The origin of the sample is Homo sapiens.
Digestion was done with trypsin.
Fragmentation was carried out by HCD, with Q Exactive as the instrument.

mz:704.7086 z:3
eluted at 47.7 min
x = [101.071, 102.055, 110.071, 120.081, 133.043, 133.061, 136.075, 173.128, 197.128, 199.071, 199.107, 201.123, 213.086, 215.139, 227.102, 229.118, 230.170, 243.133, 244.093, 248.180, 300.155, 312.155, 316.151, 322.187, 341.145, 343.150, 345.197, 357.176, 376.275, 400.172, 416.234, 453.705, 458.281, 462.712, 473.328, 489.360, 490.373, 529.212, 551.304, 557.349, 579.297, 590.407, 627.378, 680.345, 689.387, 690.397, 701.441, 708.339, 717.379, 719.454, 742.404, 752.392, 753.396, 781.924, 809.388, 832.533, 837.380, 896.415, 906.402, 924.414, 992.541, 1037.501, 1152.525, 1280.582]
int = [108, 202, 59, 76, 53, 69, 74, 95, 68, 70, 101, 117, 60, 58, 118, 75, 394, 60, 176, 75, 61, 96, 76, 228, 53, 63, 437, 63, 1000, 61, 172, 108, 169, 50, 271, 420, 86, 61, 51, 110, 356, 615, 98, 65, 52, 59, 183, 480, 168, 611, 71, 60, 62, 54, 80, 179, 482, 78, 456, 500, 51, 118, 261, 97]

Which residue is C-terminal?
Lysine, i.e. K.

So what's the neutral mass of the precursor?
Using (m/z − 1.00728) × 3, the mass is 2111.104 Da.

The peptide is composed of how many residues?
It has 14 residues.

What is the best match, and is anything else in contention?
[+229.1629]-N[+0.9840]AYEESLDQLETLK[+229.1629]
Probability: 0.99

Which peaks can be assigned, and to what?
y1 (376.275); y2 (489.360); y3 (590.407); y4 (719.454); y5 (832.533); b1 (345.197); b2 (416.234); b3 (579.297); b4 (708.339); b5 (837.380); b6 (924.414); b7 (1037.501); b8 (1152.525); b9 (1280.582); y4-H2O (701.441); b6-H2O (906.402); a3 (551.304); a4 (680.345); a5 (809.388); a6 (896.415); internal SL-CO (173.128); internal TL-H2O (197.128); internal SL (201.123); internal TL (215.139); internal LD (229.118); internal LE (243.133); internal DQ (244.093); internal SLD (316.151); internal LDQ (357.176); immonium Q (101.071); immonium E (102.055); immonium Y (136.075); intact tag (230.170)

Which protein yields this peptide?
Myosin-2 (MYH2, Q9UKX2), residues 1492 to 1505; number of other genes with the same peptide: 1.

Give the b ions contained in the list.
b1, b2, b3, b4, b5, b6, b7, b8 and b9.

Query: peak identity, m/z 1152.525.
The ion b8 gives the peak at m/z 1152.525; it corresponds to the first 8 residues (NAYEESLD), charge 1+.

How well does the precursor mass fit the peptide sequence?
theoretical_mz=704.7086; error=0.0 ppm.